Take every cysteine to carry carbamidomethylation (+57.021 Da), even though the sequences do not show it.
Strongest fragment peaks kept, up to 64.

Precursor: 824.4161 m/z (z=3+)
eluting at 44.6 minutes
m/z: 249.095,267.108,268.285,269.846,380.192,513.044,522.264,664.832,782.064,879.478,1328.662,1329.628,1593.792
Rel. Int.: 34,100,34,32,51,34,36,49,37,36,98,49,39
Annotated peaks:
y(12)+: 1328.66
y(12)++: 664.83
b(2)+ +EH: 267.11
b(3)+ +L: 380.19
b(5)+ +AA: 522.26
b(8)+ +LMI: 879.48
b(2)-H2O+: 249.10
Leading candidate: EHLAALMITYPSTHGVFEEGIR, probability 0.60
Observed mass: 2470.226 Da

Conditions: The protease used was trypsin. Fragmentation was carried out by HCD, with Orbitrap Exploris 480 as the instrument.